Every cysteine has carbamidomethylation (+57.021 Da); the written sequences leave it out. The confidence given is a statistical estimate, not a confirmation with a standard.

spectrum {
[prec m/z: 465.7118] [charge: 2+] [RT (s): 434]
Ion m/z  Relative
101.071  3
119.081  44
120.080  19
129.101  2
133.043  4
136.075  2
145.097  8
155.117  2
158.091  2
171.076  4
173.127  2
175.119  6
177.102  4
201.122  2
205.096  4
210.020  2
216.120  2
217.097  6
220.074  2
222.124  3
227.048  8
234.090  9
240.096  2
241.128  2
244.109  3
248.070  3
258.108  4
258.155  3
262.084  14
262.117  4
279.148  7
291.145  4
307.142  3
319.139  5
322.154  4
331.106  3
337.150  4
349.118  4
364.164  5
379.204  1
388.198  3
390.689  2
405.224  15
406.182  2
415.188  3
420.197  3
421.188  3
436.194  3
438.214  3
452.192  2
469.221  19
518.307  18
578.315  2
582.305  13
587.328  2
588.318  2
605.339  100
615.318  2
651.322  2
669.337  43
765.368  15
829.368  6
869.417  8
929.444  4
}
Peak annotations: 175.119 is y1 +R, 322.154 is y2 +M[Oxidation], 469.221 is y3 +F, 582.305 is y4 +L, 669.337 is y5 +S, 829.368 is y6 +C, 415.188 is y6²⁺, 262.084 is b2 +TC, 349.118 is b3 +S, 158.091 is y1-NH3, 258.155 is y2-CH4SO, 405.224 is y3-CH4SO, 452.192 is y3-NH3, 518.307 is y4-CH4SO, 605.339 is y5-CH4SO, 651.322 is y5-H2O, 765.368 is y6-CH4SO, 406.182 is y6-H2O²⁺, 331.106 is b3-H2O, 234.090 is a2, 120.080 is Imm-F, 133.043 is Imm-C(cam)
Ranking:
#1 TCSLFM[Oxidation]R, 99%
Calculated mass: 929.4099 Da
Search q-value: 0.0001

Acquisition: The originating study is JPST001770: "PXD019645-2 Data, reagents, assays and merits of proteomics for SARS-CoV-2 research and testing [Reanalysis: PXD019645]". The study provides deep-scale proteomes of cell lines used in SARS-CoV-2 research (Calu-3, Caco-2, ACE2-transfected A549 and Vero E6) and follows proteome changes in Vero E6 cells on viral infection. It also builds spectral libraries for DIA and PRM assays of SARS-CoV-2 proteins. Enzyme used for proteolysis: trypsin. What were the spectra measured on? Orbitrap Fusion Lumos.